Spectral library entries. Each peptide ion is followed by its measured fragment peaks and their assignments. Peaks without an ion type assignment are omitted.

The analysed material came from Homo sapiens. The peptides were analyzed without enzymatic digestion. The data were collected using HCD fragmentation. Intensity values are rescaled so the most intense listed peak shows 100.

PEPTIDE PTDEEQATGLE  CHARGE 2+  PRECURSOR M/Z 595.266
(130.050 16.7) [y1-H2O]  (148.061 100.0) [y1]  (171.113 18.5) [a2]
(261.144 31.3) [y2]  (272.160 9.1) [internal-TGL]  (318.166 12.9) [y3]
(419.213 19.7) [y4]  (443.179 14.0) [b4]  (490.251 10.9) [y5]
(572.220 18.6) [b5]  (586.258 24.9) [precursor-H2O^2]  (700.278 20.6) [b6]
(771.316 20.2) [b7]  (854.352 9.4) [b8-H2O]  (872.363 17.6) [b8]
(911.375 31.2) [b9-H2O]  (929.385 55.1) [b9]  (1042.469 16.2) [b10]
Posterior probability: 99%

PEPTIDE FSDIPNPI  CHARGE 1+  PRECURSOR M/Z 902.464
(120.081 4.5) [immonium F]  (184.108 3.3) [internal-PN-CO]  (212.103 37.3) [internal-PN]
(229.155 74.0) [y2]  (235.109 2.5) [b2]  (309.157 4.2) [internal-PNP]
(316.150 2.2) [internal-SDI]  (343.197 3.4) [y3]  (350.134 17.2) [b3]
(423.223 5.1) [y4-NH3]  (435.224 12.1) [a4]  (440.250 100.0) [y4]
(463.220 13.6) [b4]  (532.274 2.7) [a5]  (560.274 2.5) [b5]
(674.316 10.7) [b6]  (771.367 2.8) [b7]
Posterior probability: 99%

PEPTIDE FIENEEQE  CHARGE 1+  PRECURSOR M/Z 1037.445
(244.093 17.9) [internal-EN]  (258.108 17.7) [y2-H2O]  (259.093 13.3) [internal-EE]
(261.159 15.7) [b2]  (276.119 35.5) [y2]  (355.125 13.3) [internal-ENE-H2O]
(373.135 31.3) [internal-ENE]  (387.151 18.5) [y3-H2O]  (390.203 14.4) [b3]
(405.161 14.4) [y3]  (501.194 25.3) [internal-NEEQ]  (502.178 23.0) [internal-ENEE]
(504.245 22.2) [b4]  (534.205 13.7) [y4]  (605.292 13.1) [a5]
(615.278 11.0) [b5-H2O]  (616.261 29.0) [b5-NH3]  (630.237 26.5) [y5-H2O]
(631.220 15.7) [y5-NH3]  (633.288 95.7) [b5]  (648.246 40.3) [y5]
(744.320 15.8) [b6-H2O]  (745.305 36.8) [b6-NH3]  (762.330 100.0) [b6]
(777.289 46.9) [y6]  (872.378 12.1) [b7-H2O]  (873.362 29.1) [b7-NH3]
(890.388 66.1) [b7]  (1019.433 25.8) [precursor-H2O]  (1020.415 41.0) [precursor-NH3]
Posterior probability: 95%

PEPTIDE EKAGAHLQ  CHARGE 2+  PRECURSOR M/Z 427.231
(130.050 6.9) [y1-NH3]  (147.077 19.6) [y1]  (240.135 25.9) [b2-H2O]
(258.145 2.1) [b2]  (260.161 9.3) [y2]  (311.172 4.5) [b3-H2O]
(329.183 3.2) [b3]  (337.163 3.2) [internal-AGAH]  (345.191 3.0) [b7-H2O^2]
(354.196 4.1) [b7^2]  (362.709 5.9) [y7^2]  (397.221 5.4) [y3]
(418.227 100.0) [precursor-H2O^2]  (450.247 5.2) [y4-H2O]  (468.256 2.6) [y4]
(525.280 12.1) [y5]  (576.291 8.2) [b6-H2O]  (594.300 3.3) [b6]
(596.317 37.4) [y6]  (689.375 9.5) [b7-H2O]  (707.385 6.1) [b7]
Posterior probability: 99%

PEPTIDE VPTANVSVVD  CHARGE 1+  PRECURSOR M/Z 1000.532
(384.187 15.5) [internal-PTAN]  (400.219 6.4) [internal-NVSV]  (466.230 12.6) [b5-NH3]
(483.256 78.0) [b5]  (554.330 12.6) [a6]  (565.298 9.7) [b6-NH3]
(582.324 70.8) [b6]  (632.325 6.5) [y6]  (651.346 21.0) [b7-H2O]
(669.356 27.0) [b7]  (740.431 7.6) [a8]  (750.413 50.5) [b8-H2O]
(751.401 24.0) [b8-NH3]  (768.425 100.0) [b8]  (839.498 5.9) [a9]
(849.483 12.0) [b9-H2O]  (850.465 13.7) [b9-NH3]  (867.493 77.6) [b9]
(982.522 9.5) [precursor-H2O]  (983.503 20.6) [precursor-NH3]
Posterior probability: 95%